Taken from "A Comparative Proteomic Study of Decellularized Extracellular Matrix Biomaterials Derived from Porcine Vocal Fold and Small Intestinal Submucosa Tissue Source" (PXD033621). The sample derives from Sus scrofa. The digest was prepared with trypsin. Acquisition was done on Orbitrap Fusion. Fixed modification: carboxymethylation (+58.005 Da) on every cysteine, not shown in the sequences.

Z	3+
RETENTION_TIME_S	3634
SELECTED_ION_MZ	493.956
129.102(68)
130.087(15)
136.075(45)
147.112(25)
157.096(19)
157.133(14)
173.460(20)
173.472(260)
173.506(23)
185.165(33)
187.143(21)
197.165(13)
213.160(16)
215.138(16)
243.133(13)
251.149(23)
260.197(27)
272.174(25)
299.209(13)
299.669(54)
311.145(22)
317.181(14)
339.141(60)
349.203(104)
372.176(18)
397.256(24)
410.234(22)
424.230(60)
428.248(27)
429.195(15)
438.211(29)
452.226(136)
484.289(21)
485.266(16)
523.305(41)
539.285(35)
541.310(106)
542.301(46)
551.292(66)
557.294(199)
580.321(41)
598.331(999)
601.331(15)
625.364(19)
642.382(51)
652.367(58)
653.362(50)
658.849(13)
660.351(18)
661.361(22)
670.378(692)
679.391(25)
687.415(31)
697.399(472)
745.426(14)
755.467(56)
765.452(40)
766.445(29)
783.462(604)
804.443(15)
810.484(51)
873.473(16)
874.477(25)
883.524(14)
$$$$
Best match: KGLEELLVGGSHLK [near certain, 99%]
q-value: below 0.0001
Precursor neutral mass: 1478.846 Da
Order not shown by the fragments: K1-L3
Ion assignments:
* 129.102 = y1-H2O
* 130.087 = y1-NH3
* 147.112 = y1
* 157.096 = internal VG
* 185.165 = internal LV-CO
* 213.160 = internal LV
* 215.138 = internal LE-CO
* 243.133 = internal LE
* 251.149 = internal HL
* 260.197 = y2
* 299.209 = b3
* 299.669 = y6²⁺
* 339.141 = internal GGSH
* 349.203 = y7²⁺
* 372.176 = internal LEE
* 397.256 = y3
* 428.248 = b4
* 429.195 = internal GLEE
* 484.289 = y4
* 539.285 = b5-H2O
* 541.310 = y5
* 542.301 = b11²⁺
* 557.294 = b5
* 580.321 = y6-H2O
* 598.331 = y6
* 642.382 = a6
* 652.367 = b6-H2O
* 670.378 = b6
* 679.391 = y7-H2O
* 697.399 = y7
* 755.467 = a7
* 765.452 = b7-H2O
* 783.462 = b7
* 810.484 = y8